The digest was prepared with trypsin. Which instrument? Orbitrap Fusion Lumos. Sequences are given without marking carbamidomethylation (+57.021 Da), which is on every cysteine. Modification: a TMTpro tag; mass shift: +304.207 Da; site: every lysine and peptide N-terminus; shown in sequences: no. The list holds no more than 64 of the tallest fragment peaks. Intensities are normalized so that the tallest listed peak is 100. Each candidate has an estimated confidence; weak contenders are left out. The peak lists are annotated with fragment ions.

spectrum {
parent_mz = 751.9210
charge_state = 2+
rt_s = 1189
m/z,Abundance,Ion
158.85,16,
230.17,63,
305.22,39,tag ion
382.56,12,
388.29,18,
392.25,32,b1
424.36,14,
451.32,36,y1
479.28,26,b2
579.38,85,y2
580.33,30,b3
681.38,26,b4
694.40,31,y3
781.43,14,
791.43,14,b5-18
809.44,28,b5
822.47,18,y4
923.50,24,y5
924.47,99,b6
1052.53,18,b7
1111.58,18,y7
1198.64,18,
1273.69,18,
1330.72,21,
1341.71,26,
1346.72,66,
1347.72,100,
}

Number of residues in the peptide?
8 amino acid residues.

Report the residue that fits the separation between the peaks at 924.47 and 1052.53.
It works out to 128.06, which fits glutamine (Q) (residue mass 128.06).

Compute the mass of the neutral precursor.
Taking the proton mass 1.00728 off the m/z and then multiplying by 2 gives 1501.827 Da.

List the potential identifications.
SSTTQDQK
Chance of being right: 99%
Next best: none

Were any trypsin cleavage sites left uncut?
It has none.

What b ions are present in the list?
b1, b2, b3, b4, b5, b6 and b7.

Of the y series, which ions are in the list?
y1, y2, y3, y4, y5 and y7.

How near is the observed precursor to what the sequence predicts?
With a calculated m/z of 751.9189, the error comes to +2.7 ppm.